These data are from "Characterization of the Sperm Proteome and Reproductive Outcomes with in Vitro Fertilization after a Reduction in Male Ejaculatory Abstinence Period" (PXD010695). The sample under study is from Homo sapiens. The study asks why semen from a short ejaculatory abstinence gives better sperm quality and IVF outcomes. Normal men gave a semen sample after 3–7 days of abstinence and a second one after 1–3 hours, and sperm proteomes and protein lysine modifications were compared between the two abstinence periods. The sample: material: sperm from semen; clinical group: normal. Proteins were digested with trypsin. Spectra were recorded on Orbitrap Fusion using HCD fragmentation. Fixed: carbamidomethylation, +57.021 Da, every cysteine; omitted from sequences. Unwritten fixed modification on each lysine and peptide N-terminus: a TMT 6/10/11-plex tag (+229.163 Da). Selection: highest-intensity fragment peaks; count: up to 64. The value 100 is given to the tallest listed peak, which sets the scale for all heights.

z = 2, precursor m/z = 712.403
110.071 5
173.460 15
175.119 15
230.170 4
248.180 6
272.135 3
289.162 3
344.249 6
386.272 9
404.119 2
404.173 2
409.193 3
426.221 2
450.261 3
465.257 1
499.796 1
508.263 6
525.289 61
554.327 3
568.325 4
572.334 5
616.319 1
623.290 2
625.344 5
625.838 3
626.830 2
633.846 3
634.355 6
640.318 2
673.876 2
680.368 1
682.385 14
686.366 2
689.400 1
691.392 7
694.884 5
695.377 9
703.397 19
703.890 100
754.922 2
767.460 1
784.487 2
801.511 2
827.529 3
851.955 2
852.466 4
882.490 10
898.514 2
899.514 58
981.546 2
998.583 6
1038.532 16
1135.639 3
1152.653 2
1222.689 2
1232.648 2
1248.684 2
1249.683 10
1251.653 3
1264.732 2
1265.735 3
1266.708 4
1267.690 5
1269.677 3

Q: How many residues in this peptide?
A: Number of residues: 10.

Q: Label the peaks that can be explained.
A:
  175.119 y1 +R
  289.162 y2 +N
  426.221 y3 +H
  525.289 y4 +V
  640.318 y5 +D
  852.466 y7 +VI
  1038.532 y9 +GE
  386.272 b1 +R
  572.334 b3 +GE
  784.487 b5 +VI
  899.514 b6 +D
  450.261 b6^2
  998.583 b7 +V
  499.796 b7^2
  1135.639 b8 +H
  568.325 b8^2
  1249.683 b9 +N
  625.344 b9^2
  272.135 y2-17
  409.193 y3-17
  508.263 y4-17
  623.290 y5-17
  554.327 b3-18
  767.460 b5-17
  882.490 b6-17
  1232.648 b9-17
  703.397 precursor-18^2
  703.890 precursor-17^2
  110.071 immonium H
  230.170 whole tag

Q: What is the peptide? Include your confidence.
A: RGEVIDVHNR (confident)

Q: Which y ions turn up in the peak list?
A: y1, y2, y3, y4, y5, y7 and y9.